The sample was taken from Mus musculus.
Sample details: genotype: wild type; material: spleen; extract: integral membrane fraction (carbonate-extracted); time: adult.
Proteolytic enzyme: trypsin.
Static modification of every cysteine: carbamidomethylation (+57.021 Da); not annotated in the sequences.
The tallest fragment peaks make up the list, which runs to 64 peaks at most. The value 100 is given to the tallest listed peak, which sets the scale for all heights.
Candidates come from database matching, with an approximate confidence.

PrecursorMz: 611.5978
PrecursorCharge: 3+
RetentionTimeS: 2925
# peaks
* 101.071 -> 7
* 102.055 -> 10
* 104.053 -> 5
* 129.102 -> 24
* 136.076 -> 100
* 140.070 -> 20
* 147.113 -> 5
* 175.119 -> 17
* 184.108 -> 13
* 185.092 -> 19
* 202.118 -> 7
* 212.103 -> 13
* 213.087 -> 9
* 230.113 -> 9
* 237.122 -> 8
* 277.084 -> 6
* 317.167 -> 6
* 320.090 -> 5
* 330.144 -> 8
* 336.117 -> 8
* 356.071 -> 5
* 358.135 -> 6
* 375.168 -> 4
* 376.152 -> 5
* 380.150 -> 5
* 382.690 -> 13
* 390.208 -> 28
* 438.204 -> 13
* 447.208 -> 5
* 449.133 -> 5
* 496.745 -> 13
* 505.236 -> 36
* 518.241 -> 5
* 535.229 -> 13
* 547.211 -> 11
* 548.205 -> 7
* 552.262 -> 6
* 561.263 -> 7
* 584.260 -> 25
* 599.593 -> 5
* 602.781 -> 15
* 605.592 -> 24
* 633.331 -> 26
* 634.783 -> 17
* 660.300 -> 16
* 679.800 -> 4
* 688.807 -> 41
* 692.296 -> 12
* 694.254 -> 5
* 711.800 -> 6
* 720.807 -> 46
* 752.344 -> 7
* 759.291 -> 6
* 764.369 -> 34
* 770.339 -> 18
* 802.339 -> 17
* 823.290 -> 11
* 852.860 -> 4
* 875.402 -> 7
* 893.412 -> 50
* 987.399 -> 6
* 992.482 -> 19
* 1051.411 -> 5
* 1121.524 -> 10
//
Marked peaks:
175.119 → y1
390.208 → y3
505.236 → y4
633.331 → y5
317.167 → y5²⁺
764.369 → y6
382.690 → y6²⁺
893.412 → y7
447.208 → y7²⁺
992.482 → y8
496.745 → y8²⁺
1121.524 → y9
561.263 → y9²⁺
634.783 → y10²⁺
692.296 → y11²⁺
720.807 → y12²⁺
802.339 → y13²⁺
535.229 → y13³⁺
852.860 → y14²⁺
230.113 → b2
875.402 → y7-H2O
438.204 → y7-H2O²⁺
552.262 → y9-H2O²⁺
602.781 → y10-CH4SO²⁺
660.300 → y11-CH4SO²⁺
688.807 → y12-CH4SO²⁺
711.800 → y12-H2O²⁺
770.339 → y13-CH4SO²⁺
212.103 → b2-H2O
213.087 → b2-NH3
375.168 → b3-H2O
376.152 → b3-NH3
547.211 → b5-H2O
694.254 → b6-H2O
823.290 → b7-H2O
1051.411 → b9-H2O
101.071 → a1
202.118 → a2
605.592 → precursor-H2O³⁺
277.084 → M[Oxidation]E internal
320.090 → GDM[Oxidation] internal
336.117 → YGD internal
449.133 → GDM[Oxidation]E internal
102.055 → imm E
104.053 → imm M
136.076 → imm Y
Putative peptide: QTYGDM[Oxidation]EVEMKDTNR
Estimated probability: 99%
Mods: oxidation on M6; Chemical formula: C73H117N21O30S2; Monoisotopic mass: 1831.7717 Da; Precursor mass error: -0.1 ppm; Matched intensity: 81%; Bonds covered: 13 of 14; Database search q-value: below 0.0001; Neutral mass: 1831.772 Da